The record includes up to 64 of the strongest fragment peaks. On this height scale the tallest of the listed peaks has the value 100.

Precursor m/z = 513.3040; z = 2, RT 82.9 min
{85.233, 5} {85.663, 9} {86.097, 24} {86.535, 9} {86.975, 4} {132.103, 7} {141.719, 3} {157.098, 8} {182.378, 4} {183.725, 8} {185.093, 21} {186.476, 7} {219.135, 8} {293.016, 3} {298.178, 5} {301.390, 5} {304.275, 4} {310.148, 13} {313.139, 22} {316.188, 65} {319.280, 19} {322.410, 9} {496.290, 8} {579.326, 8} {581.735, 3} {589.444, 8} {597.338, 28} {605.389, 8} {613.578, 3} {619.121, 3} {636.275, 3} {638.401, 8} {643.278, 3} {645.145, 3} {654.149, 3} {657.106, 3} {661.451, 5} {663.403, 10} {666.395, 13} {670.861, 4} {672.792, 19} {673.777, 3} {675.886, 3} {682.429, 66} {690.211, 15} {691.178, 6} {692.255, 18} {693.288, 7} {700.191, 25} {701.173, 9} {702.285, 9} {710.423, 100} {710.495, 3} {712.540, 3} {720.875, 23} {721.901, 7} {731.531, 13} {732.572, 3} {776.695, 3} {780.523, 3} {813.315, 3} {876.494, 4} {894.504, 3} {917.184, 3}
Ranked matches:
1. RLPETLPSL - confident, 99%
Modified residues: none
Calculated monoisotopic mass: 1024.5917 Da
Precursor error: +1.7 ppm
Backbone bonds with an ion: 5 of 8
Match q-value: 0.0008
Species: Homo sapiens
Observed mass: 1024.593 Da
Stretches of unproven order: R1-E4
Labelled peaks:
ion	m/z
b6+	710.423
a6+	682.429
y3+	316.188
b5+	597.338
L/I immonium	86.097
y2+	219.135
b5-H2O+	579.326
b4+	496.290
y1+	132.103
y3-H2O+	298.178
b8-H2O+	876.494
b8+	894.504

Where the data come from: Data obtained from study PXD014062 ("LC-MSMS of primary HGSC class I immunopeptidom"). Source organism: Homo sapiens. Experimental condition: material: ovarian tumor tissue; clinical group: high-grade serous ovarian carcinoma; extract: MHC class I immunoprecipitated peptides (W6/32). Take into account that no protease digestion was applied to these peptides. Acquisition instrument: Q Exactive HF.